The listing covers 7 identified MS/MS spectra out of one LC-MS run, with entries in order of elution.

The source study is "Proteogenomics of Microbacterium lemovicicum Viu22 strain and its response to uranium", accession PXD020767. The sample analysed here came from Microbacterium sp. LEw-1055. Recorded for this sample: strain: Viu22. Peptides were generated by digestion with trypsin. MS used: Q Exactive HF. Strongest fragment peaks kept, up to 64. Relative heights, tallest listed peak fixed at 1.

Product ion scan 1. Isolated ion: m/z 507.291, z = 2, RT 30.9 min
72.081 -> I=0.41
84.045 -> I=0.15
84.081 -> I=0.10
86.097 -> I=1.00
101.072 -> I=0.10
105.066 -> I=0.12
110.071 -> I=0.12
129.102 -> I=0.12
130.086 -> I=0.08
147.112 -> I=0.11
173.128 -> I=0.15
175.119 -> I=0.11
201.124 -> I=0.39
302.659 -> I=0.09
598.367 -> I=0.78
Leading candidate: LSSQPGVAVR
Confidence: 0.90
Molecular formula: C43H76N14O14
Calculated monoisotopic mass: 1012.5665 Da
Explained intensity: 81%
Interpreted peaks: 175.12 y1 | 598.37 y6 | 201.12 b2 | 173.13 a2 | 72.08 immonium V | 84.05 immonium Q-NH3 | 86.10 immonium L/I | 101.07 immonium Q

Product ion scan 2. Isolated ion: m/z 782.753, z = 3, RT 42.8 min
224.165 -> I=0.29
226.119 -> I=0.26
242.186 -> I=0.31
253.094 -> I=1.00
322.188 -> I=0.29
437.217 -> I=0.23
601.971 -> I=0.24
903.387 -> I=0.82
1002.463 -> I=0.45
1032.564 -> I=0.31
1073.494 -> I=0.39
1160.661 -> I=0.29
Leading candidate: AIHDHEEAVALKNTLESNKVK
Confidence: 0.90
Molecular formula: C101H168N30O34
Calculated monoisotopic mass: 2345.2339 Da
Explained intensity: 84%
Interpreted peaks: 1032.56 y9 | 1160.66 y10 | 322.19 b3 | 437.22 b4 | 903.39 b8 | 1002.46 b9 | 1073.49 b10 | 242.19 int(LK) | 253.09 int(HD)

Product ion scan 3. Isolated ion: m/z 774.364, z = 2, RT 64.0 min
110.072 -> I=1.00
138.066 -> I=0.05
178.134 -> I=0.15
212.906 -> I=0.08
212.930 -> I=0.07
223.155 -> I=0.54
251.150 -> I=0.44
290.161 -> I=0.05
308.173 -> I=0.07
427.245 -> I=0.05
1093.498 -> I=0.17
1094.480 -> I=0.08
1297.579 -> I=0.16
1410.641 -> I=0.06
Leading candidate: HLGFPFRTEDNQS
Confidence: 0.90
Molecular formula: C68H98N20O22
Calculated monoisotopic mass: 1546.7165 Da
Explained intensity: 84%
Interpreted peaks: 1093.50 y9 | 1297.58 y11 | 1410.64 y12 | 251.15 b2 | 308.17 b3 | 290.16 b3-H2O | 223.16 a2 | 110.07 immonium H

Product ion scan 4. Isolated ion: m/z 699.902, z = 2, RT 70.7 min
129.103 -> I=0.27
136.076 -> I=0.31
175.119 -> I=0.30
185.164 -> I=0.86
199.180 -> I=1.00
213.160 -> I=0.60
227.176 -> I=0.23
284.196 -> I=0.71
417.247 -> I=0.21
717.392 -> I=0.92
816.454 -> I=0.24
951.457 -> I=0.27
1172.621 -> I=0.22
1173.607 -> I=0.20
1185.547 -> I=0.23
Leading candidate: LLGAEVVPVTTGSR
Confidence: 0.90
Molecular formula: C61H107N17O20
Calculated monoisotopic mass: 1397.7878 Da
Explained intensity: 55%
Interpreted peaks: 175.12 y1 | 717.39 y7 | 816.45 y8 | 1172.62 y12 | 227.18 b2 | 284.20 b3 | 199.18 a2

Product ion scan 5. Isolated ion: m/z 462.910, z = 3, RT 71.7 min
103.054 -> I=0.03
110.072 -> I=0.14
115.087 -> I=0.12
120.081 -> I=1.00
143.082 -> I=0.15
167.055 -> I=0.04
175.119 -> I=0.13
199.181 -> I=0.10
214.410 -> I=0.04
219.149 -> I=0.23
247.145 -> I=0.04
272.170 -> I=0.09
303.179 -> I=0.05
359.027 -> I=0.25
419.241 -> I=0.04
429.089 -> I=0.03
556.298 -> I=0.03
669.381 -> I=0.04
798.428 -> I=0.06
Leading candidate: FVAAAEELHFPR
Confidence: 0.99
Molecular formula: C65H95N17O17
Calculated monoisotopic mass: 1385.7092 Da
Explained intensity: 79%
Interpreted peaks: 175.12 y1 | 272.17 y2 | 419.24 y3 | 556.30 y4 | 669.38 y5 | 798.43 y6 | 247.15 b2 | 219.15 a2 | 115.09 int(AA-CO) | 143.08 int(AA) | 110.07 immonium H | 120.08 immonium F

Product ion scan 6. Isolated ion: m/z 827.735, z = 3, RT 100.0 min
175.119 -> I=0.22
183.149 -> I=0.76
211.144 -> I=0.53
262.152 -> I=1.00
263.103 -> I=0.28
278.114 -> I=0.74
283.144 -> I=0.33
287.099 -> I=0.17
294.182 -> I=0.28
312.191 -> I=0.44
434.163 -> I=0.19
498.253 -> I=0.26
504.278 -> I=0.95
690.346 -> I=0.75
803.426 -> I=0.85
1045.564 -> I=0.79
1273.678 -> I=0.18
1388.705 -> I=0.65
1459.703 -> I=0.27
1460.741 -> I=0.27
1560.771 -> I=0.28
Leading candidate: GGYFDGNPLTADEVNKLADLESR
Confidence: 0.90
Molecular formula: C107H165N29O39
Calculated monoisotopic mass: 2480.1819 Da
Explained intensity: 84%
Interpreted peaks: 175.12 y1 | 262.15 y2 | 504.28 y4 | 690.35 y6 | 803.43 y7 | 1045.56 y9 | 1273.68 y11 | 1388.71 y12 | 278.11 b3 | 183.15 int(PL-CO) | 211.14 int(PL) | 263.10 int(FD) | 287.10 int(DGN) | 294.18 int(PLT-H2O) | 312.19 int(PLT)

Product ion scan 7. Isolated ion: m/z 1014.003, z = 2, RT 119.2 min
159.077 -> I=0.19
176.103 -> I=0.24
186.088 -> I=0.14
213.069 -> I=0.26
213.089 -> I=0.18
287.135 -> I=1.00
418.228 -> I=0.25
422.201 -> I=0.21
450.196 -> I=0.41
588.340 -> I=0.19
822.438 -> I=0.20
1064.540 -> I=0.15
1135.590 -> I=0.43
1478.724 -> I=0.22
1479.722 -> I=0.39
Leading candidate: TGQYVEDVAELYAAVEAAK
Confidence: 0.90
Molecular formula: C90H139N21O32
Calculated monoisotopic mass: 2025.9895 Da
Explained intensity: 82%
Interpreted peaks: 418.23 y4 | 588.34 y6 | 822.44 y8 | 1135.59 y11 | 1478.72 y14 | 159.08 b2 | 287.14 b3 | 450.20 b4 | 422.20 a4 | 186.09 int(GQ) | 1479.72 y14 M+1